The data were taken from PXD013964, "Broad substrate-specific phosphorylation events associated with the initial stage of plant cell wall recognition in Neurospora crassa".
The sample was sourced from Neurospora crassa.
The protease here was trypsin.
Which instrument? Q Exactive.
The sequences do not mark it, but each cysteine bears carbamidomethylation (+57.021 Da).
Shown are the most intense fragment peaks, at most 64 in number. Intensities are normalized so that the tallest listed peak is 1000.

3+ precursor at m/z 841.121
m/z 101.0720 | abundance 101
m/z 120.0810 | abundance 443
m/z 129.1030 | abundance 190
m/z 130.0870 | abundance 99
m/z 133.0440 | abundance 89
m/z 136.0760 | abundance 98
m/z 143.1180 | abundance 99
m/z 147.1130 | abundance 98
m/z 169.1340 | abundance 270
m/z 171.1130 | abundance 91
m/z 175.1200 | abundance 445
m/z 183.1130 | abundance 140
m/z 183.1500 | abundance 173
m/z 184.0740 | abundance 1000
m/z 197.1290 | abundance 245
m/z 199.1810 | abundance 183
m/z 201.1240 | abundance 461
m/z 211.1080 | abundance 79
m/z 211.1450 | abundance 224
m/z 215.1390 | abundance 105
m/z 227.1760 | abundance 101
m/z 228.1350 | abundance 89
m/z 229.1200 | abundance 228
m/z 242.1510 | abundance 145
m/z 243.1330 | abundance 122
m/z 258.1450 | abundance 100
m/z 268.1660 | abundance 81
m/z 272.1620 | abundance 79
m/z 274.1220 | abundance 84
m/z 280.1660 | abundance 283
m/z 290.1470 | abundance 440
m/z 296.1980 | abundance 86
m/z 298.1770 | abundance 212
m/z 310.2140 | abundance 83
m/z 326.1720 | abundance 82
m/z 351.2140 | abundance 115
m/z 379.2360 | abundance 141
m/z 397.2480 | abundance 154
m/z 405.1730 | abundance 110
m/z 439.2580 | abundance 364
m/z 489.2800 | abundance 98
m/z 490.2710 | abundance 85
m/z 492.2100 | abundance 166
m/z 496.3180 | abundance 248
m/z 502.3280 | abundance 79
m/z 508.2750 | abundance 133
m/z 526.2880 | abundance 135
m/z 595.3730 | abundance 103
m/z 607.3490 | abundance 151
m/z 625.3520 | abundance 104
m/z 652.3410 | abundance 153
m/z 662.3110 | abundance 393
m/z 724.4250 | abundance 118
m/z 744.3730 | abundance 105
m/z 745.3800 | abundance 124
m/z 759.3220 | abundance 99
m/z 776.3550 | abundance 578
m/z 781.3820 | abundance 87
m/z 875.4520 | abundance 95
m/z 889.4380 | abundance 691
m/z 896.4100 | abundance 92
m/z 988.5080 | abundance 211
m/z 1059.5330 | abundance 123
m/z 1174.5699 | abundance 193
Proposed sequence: EVPVTVVVNSPLLDAVINGLSDDR
Estimated confidence: 0.99
Close rivals: none found
Monoisotopic mass: 2520.3435 Da | Intensity explained: 60% | Cleavages seen: 14 of 23 | Source protein: Karyopherin (NCU06355, Q7S9V1) | Residues: 216-239 | Measured neutral mass: 2520.341 Da | Order not fixed by the main ion series: E1-V2, V4-T5, V8-L13, D14-A15, G19-L20
Fragment matches: 175.1200 (y1) | 290.1470 (y2) | 405.1730 (y3) | 492.2100 (y4) | 662.3110 (y6) | 776.3550 (y7) | 889.4380 (y8) | 988.5080 (y9) | 1174.5699 (y11) | 229.1200 (b2) | 326.1720 (b3) | 526.2880 (b5) | 625.3520 (b6) | 724.4250 (b7) | 759.3220 (y7-NH3) | 211.1080 (b2-H2O) | 508.2750 (b5-H2O) | 607.3490 (b6-H2O) | 201.1240 (a2) | 298.1770 (a3) | 143.1180 (internal AV-CO) | 169.1340 (internal VP-CO) | 171.1130 (internal AV) | 183.1500 (internal PL-CO) | 197.1290 (internal VP) | 199.1810 (internal LL-CO) | 211.1450 (internal PL) | 227.1760 (internal LL) | 228.1350 (internal IN) | 258.1450 (internal GLS) | 296.1980 (internal VPV) | 397.2480 (internal VPVT) | 439.2580 (internal PLLD)